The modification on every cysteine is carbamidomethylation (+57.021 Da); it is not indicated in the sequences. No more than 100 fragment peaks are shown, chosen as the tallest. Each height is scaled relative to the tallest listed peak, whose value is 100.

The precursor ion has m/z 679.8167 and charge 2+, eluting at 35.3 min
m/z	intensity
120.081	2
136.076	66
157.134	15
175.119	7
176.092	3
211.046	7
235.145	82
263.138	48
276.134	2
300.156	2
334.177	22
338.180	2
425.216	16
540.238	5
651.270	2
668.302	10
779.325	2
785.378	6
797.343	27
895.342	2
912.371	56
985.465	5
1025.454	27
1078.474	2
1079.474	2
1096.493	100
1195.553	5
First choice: YVAIDEQDSYR 99%
Mods: none | Molecular formula: C59H87N15O22 | Precursor error: +2.8 ppm | Explained intensity: 93% | Order taken from the database: none
Assigned peaks:
y9: 1096.493
a2: 235.145
immonium Y: 136.076
y7: 912.371
b2: 263.138
y8: 1025.454
y6: 797.343
b3: 334.177
y3: 425.216
y5: 668.302
y1: 175.119
y10: 1195.553
y4: 540.238
y6-H2O: 779.325
y9-NH3: 1079.474
internal AID: 300.156
y7-NH3: 895.342
y2: 338.180
y9-H2O: 1078.474
y5-NH3: 651.270

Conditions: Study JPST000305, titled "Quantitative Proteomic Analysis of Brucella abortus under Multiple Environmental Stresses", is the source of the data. The specimen is from Brucella abortus. Recorded for this sample: strain: 104-M; material: cells. Peptides were generated by digestion with trypsin. Mass spectrometer: Q Exactive.